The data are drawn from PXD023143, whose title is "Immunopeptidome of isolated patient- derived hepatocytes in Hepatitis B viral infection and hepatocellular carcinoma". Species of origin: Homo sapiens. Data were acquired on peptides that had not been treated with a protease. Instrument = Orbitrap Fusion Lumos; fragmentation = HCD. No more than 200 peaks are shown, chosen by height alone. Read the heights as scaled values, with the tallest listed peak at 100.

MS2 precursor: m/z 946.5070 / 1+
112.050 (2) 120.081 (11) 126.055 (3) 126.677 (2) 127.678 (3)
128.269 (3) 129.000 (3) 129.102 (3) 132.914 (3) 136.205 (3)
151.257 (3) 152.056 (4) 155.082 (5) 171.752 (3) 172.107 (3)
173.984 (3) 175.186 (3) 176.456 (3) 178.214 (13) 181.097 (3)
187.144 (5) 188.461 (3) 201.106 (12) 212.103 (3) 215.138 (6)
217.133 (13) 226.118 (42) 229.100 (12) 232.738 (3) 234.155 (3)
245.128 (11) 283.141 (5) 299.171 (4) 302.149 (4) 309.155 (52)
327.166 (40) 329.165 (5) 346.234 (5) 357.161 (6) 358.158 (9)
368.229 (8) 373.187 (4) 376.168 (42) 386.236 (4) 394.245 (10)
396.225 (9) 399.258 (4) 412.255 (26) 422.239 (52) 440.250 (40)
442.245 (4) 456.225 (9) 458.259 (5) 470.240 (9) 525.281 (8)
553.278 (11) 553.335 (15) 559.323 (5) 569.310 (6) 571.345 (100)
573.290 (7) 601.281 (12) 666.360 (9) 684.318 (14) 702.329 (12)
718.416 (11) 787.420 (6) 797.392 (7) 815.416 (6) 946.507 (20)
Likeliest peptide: MPFPGATII (99%)
Modified residues: none
Theoretical neutral mass: 945.4994 Da
Share of listed intensity explained: 54%
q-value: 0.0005
Taxon: Homo sapiens
Order not fixed by the main ion series: M1-P2, P4-A6
Annotation: 346.234 (y3), 571.345 (y6), 718.416 (y7), 229.100 (b2), 376.168 (b3), 601.281 (b6), 702.329 (b7), 815.416 (b8), 399.258 (y4-H2O), 553.335 (y6-H2O), 684.318 (b7-H2O), 201.106 (a2), 573.290 (a6), 787.420 (a8), 946.507 (precursor), 226.118 (PGA internal), 302.149 (FPG internal), 327.166 (PGAT internal), 373.187 (FPGA internal), 440.250 (PGATI internal), 470.240 (PFPGA internal), 120.081 (Imm-F)